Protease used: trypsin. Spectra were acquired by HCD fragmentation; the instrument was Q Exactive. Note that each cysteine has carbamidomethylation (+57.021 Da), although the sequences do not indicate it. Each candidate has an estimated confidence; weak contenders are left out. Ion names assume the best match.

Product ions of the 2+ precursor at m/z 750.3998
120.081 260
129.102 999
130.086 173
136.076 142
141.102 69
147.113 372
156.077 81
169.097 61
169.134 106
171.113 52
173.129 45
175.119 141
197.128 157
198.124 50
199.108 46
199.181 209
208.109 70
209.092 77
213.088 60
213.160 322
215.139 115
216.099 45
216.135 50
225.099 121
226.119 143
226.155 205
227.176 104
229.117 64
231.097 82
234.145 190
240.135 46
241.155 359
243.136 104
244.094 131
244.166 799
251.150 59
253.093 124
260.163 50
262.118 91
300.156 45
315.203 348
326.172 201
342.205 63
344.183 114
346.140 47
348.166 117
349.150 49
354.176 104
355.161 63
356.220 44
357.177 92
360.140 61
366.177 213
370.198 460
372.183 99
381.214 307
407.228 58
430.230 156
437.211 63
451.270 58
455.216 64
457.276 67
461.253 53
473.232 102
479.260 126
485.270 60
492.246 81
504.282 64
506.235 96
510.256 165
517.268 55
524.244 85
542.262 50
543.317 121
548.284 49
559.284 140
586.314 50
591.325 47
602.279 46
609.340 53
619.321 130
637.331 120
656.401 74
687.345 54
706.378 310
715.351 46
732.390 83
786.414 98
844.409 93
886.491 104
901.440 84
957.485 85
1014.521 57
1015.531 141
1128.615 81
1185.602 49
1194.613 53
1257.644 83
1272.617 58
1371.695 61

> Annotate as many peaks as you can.
| m/z | ion |
|---|---|
| 147.113 | y1 |
| 244.166 | y2 |
| 315.203 | y3 |
| 430.230 | y4 |
| 543.317 | y5 |
| 656.401 | y6 |
| 886.491 | y8 |
| 1015.531 | y9 |
| 1128.615 | y10 |
| 1257.644 | y11 |
| 1371.695 | y12 |
| 372.183 | b3 |
| 485.270 | b4 |
| 715.351 | b6 |
| 844.409 | b7 |
| 957.485 | b8 |
| 1185.602 | b10 |
| 129.102 | y1-H2O |
| 130.086 | y1-NH3 |
| 226.155 | y2-H2O |
| 226.119 | b2-NH3 |
| 354.176 | b3-H2O |
| 355.161 | b3-NH3 |
| 457.276 | a4 |
| 300.156 | int(LDA) |
| 326.172 | int(LET-H2O) |
| 342.205 | int(ILD) |
| 344.183 | int(LET) |
| 356.220 | int(EIL) |
| 357.177 | int(NEL) |
| 360.140 | int(ETE) |

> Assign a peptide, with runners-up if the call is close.
KNELETEILDAPK
Confidence: 0.99
Close rivals: n/a